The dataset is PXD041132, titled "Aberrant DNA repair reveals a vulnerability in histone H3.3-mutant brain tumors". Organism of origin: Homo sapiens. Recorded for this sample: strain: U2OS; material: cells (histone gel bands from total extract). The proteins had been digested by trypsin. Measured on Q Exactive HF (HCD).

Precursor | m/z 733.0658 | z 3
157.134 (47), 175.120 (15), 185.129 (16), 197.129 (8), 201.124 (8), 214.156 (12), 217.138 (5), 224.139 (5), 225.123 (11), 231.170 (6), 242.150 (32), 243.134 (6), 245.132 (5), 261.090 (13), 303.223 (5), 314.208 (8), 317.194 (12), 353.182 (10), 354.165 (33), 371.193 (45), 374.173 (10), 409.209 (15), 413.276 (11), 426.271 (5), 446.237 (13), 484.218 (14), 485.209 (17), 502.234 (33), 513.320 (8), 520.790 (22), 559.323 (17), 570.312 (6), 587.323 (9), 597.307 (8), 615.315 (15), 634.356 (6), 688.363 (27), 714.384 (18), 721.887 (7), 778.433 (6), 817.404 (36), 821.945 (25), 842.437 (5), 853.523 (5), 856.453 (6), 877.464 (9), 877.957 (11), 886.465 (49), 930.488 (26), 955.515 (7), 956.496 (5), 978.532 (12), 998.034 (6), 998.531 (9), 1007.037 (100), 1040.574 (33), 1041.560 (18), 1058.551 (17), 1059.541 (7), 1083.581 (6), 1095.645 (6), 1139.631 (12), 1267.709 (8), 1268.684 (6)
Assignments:
  175.12 y1
  317.19 y3
  446.24 y4
  559.32 y5
  688.36 y6
  817.40 y7
  409.21 y7++
  930.49 y8
  1058.55 y9
  721.89 y12++
  778.43 y13++
  821.95 y14++
  886.47 y15++
  978.53 y16++
  1007.04 y17++
  185.13 b2
  242.15 b3
  426.27 b4
  1040.57 b9
  520.79 b9++
  1139.63 b10
  1267.71 b11
  634.36 b11++
  570.31 y10-H2O++
  877.46 y15-H2O++
  877.96 y15-NH3++
  998.03 y17-H2O++
  998.53 y17-NH3++
  224.14 b3-H2O
  157.13 a2
  214.16 a3
  201.12 int SL
  225.12 int LE-H2O
  243.13 int LE
  353.18 int GK[Propionyl]E-H2O
  371.19 int GK[Propionyl]E
ID: ALGK[Propionyl]ESLREVQLEELEAAR (confidence 90%)
Mods: propionylation on K4
Theoretical neutral mass: 2196.1750 Da
Bond coverage: 15 of 18
Species: Homo sapiens
Order taken from the database: A1-L2, R8-E9